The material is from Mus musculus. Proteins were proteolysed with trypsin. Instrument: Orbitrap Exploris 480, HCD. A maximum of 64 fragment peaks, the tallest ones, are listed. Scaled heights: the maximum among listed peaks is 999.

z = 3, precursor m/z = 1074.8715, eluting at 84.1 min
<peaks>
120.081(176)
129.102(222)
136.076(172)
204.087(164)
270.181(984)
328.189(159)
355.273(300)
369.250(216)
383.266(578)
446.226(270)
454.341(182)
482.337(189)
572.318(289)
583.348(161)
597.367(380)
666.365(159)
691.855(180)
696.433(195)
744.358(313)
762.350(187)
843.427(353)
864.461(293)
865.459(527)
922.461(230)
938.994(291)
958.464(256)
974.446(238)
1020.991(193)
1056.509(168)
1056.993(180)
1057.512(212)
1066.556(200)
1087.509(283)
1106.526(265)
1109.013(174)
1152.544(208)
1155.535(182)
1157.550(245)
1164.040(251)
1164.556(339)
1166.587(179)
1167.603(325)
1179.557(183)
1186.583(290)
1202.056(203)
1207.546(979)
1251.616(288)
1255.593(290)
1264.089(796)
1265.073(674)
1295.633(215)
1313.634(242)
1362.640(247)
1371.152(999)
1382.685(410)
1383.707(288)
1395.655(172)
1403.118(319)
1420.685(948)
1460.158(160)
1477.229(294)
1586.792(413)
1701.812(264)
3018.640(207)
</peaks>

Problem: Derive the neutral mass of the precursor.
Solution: The m/z less the proton mass (1.00728), all multiplied by 3, is 3221.593 Da.

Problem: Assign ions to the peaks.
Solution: 572.318 y5; 744.358 y7; 843.427 y8; 958.464 y9; 1087.509 y10; 1186.583 y11; 1382.685 y13; 691.855 y13++; 1586.792 y15; 1701.812 y16; 1106.526 y21++; 1164.040 y22++; 1207.546 y23++; 1264.089 y24++; 1313.634 y25++; 1371.152 y26++; 1420.685 y27++; 1477.229 y28++; 270.181 b3; 383.266 b4; 482.337 b5; 597.367 b6; 696.433 b7; 1155.535 y22-NH3++; 1255.593 y24-NH3++; 1362.640 y26-NH3++; 129.102 a2; 355.273 a4; 454.341 a5; 328.189 internal IVD; 120.081 Imm-F

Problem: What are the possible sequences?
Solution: VGIIVDVLSDTASNHN[+0.9840]GFPVVEDVGDTQPAR
Conf.: 98%
Runners-up: -

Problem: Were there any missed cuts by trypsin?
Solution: The peptide contains none.

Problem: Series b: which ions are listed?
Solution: b3, b4, b5, b6 and b7.